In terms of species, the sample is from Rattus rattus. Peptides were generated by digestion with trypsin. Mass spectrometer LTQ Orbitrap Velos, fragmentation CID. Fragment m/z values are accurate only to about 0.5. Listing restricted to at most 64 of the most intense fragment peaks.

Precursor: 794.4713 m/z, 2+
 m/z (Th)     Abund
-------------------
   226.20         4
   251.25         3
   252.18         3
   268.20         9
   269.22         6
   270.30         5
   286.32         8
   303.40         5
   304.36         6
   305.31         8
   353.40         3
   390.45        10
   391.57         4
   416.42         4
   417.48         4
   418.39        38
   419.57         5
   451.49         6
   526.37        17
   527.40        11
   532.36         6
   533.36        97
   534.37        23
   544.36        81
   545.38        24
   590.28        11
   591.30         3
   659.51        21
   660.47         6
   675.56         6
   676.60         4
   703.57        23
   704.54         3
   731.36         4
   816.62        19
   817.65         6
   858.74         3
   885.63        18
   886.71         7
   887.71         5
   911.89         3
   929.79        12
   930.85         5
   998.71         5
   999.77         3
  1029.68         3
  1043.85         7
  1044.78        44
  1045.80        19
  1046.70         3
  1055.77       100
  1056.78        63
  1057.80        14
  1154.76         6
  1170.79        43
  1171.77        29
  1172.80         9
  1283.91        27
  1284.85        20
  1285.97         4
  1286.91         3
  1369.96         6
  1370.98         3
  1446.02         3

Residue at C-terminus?
Arginine, i.e. R.

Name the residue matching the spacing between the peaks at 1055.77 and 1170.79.
Observed 115.02, residue mass 115.03, matched to aspartate (D).

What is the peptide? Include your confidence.
[iTRAQ8plex]-IDGLLIDQIQR (99%)

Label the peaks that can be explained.
y2-NH3 286.32
y2 303.40
a1 390.45
y3 416.42
b1 418.39
b1 isotope 419.57
y4-H2O 526.37
b2 533.36
b2 isotope 534.37
y4 544.36
y4 isotope 545.38
b3 590.28
b3 isotope 591.30
y5 659.51
y5 isotope 660.47
a4 675.56
b4 703.57
b4 isotope 704.54
b5 816.62
b5 isotope 817.65
y7 885.63
y7 isotope 886.71
b6 929.79
b6 isotope 930.85
y8 998.71
y8 isotope 999.77
b7 1044.78
b7 isotope 1045.80
y9 1055.77
y9 isotope 1056.78
b8-H2O 1154.76
y10 1170.79
y10 isotope 1171.77
b8 1172.80

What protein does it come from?
Mitochondrial ribosomal protein S22 (Mrps22, Q0D2L2, Rattus norvegicus), residues 280 to 290.